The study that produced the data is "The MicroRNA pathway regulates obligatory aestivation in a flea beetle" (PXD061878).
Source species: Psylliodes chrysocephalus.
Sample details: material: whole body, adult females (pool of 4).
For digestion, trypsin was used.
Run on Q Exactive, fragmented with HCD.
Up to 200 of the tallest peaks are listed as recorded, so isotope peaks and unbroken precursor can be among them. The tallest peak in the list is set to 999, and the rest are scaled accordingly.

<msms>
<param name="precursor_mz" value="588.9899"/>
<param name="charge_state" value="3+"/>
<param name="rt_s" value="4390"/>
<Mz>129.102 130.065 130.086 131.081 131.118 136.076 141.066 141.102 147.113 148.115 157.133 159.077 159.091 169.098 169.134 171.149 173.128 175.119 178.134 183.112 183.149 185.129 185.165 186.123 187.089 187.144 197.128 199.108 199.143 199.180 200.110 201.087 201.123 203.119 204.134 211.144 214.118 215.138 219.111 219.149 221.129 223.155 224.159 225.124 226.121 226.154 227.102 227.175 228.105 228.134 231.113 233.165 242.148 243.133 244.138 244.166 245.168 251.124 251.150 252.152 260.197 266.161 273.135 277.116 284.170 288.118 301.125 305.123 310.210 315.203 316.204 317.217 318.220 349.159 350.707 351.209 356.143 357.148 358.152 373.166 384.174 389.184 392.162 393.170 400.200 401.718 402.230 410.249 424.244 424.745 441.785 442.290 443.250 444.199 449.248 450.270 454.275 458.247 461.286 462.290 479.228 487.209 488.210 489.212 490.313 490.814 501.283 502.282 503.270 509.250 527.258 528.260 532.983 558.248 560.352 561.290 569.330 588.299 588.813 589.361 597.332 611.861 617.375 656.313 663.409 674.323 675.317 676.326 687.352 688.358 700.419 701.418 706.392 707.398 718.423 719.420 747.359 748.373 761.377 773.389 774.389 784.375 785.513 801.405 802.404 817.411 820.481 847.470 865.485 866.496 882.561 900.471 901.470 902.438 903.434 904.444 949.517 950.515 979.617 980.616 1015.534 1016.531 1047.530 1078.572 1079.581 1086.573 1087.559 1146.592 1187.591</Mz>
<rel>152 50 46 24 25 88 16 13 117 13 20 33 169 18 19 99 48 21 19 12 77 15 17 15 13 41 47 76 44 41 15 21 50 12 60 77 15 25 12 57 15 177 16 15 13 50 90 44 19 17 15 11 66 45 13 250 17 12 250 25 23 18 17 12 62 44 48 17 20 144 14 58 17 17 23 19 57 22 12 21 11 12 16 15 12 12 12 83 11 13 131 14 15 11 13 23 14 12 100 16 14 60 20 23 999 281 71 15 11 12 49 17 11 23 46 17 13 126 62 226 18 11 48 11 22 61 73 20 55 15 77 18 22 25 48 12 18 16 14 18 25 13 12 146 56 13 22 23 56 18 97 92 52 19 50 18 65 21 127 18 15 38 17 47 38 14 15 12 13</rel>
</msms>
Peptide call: HIPIVGTFVNWWAPK - 99%
Modified residues: none
Monoisotopic mass: 1763.9511 Da
Cleavages seen: 12 of 14
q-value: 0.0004
Taxon: Psylliodes chrysocephalus
Measured neutral mass: 1763.948 Da
Order not shown by the fragments: H1-I2, P3-I4
Fragment ions: 129.102 y1-H2O+, 130.086 y1-NH3+, 147.113 y1+, 148.115 y1+ M+1, 159.091 immonium W, 223.155 a2+, 224.159 a2+ M+1, 226.154 y2-H2O+, 244.166 y2+, 245.168 y2+ M+1, 251.150 b2+, 252.152 b2+ M+1, 310.210 int. PIV, 315.203 y3+, 316.204 y3+ M+1, 350.707 b7-H2O++, 351.209 b7-H2O++ M+1, 400.200 int. VNW, 424.244 b8-H2O++, 444.199 int. WWA, 461.286 b4+, 462.290 b4+ M+1, 487.209 int. NWW, 488.210 int. NWW M+1, 501.283 y4+, 502.282 y4+ M+1, 558.248 int. NWWA, 560.352 b5+, 617.375 b6+, 687.352 y5+, 688.358 y5+ M+1, 700.419 b7-H2O+, 701.418 b7-H2O+ M+1, 718.423 b7+, 719.420 b7+ M+1, 784.375 y6-NH3+, 801.405 y6+, 802.404 y6+ M+1, 847.470 b8-H2O+, 865.485 b8+, 866.496 b8+ M+1, 900.471 y7+, 901.470 y7+ M+1, 1047.530 y8+, 1187.591 y10-H2O+